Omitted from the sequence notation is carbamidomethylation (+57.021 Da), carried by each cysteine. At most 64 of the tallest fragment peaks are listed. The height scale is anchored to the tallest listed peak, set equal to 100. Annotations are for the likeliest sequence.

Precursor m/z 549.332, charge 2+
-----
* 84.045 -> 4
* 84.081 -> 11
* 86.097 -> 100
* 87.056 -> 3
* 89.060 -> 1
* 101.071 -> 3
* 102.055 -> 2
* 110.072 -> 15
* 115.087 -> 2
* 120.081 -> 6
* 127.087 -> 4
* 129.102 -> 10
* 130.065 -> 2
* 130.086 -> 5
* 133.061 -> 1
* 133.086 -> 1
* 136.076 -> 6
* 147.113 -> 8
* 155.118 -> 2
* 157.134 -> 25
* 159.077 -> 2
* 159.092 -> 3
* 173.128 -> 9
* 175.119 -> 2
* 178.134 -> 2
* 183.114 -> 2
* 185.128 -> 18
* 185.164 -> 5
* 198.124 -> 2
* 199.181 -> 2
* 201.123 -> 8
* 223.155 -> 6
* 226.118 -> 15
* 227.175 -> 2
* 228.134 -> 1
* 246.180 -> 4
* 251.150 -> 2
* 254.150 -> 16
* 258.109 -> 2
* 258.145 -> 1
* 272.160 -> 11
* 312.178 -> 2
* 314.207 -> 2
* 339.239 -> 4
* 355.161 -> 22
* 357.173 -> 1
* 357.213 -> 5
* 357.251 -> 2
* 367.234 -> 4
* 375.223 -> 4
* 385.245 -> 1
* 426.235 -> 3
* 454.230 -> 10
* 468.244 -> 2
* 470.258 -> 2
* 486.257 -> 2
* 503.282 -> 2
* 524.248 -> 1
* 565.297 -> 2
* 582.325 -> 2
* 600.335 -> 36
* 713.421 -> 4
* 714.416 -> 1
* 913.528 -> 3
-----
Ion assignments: imm(L/I) = 86.097, y5+ = 600.335, a2+ = 157.134, PQE internal = 355.161, b2+ = 185.128, b3-H2O+ = 254.150, PQ internal = 226.118, imm(K-NH3) = 84.081, b3+ = 272.160, PQEV internal = 454.230, y1-H2O+ = 129.102, SL-CO internal = 173.128, SL internal = 201.123, y1+ = 147.113, y1-NH3+ = 130.086, y6++ = 357.213, y3+ = 375.223, y6+ = 713.421, imm(E-H2O) = 84.045, b4-H2O+ = 367.234, y2+ = 246.180, imm(Q) = 101.071, y8+ = 913.528, imm(E) = 102.055, AS internal = 159.077, IPQE internal = 468.244, y4-NH3+ = 486.257, SL-H2O internal = 183.114, LI-CO internal = 199.181, y5-H2O+ = 582.325, PQ-CO internal = 198.124, QE internal = 258.109, SLI internal = 314.207, a4+ = 357.251, y4+ = 503.282, LI internal = 227.175, b4+ = 385.245
Suggested sequence: LASLIPQEVK
Match confidence: near certain, 99%
Other contenders: n/a
PTMs: none
Calculated monoisotopic mass: 1096.6492 Da
Explained intensity: 82%
Cleavages seen: 8 of 9
Neutral mass: 1096.649 Da
Order not fixed by the main ion series: L1-A2

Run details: The enzyme used for digestion was trypsin. Peptide fragmentation: HCD.